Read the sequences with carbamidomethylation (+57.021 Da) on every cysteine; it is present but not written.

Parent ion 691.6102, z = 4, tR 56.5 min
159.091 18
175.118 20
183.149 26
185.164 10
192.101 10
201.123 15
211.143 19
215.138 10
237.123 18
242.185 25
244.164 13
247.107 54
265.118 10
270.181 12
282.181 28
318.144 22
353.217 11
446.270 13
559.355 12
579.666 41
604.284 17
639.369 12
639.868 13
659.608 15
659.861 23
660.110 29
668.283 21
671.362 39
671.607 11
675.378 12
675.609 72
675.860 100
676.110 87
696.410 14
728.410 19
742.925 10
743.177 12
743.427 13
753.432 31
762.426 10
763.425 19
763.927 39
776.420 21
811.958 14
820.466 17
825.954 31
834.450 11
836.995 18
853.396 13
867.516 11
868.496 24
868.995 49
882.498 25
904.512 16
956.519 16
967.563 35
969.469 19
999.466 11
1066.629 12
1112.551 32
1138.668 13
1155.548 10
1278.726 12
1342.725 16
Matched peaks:
y1	175.118
y5	668.283
y7	853.396
b14++	776.420
b15++	825.954
b16++	882.498
y5-CH4SO	604.284
parent-CH4SO++++	675.609
parent-CH4SO++++ isotope	675.860
parent-CH4SO++++ 2nd isotope	676.110
Suggested sequence: [Gln->pyro-Glu]-QMQNIRTSLRGLAVVLM[Oxidation]GKNTM[Oxidation]MR, probability 0.50; else [Gln->pyro-Glu]-QMQNIRTSLRGLAVVLM[Oxidation]GKNTMM[Oxidation]R, probability 0.40
The doubt is over which residue is modified.
Protein's organism: Drosophila melanogaster | Neutral mass: 2762.412 Da
Further peaks fit a co-eluting peptide: YTAPLAIGM[Oxidation]AVTLGHLGTIR (3+, m/z 691.05): b2 265.118, y4 446.270, y5 559.355, y6 696.410, y7 753.432, y9 967.563, y10 1066.629

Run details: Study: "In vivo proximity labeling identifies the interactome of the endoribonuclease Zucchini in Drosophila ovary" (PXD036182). Sample origin: Drosophila melanogaster. Cleavage enzyme: trypsin. Peptides were fragmented with HCD and the spectra were recorded on Orbitrap Eclipse.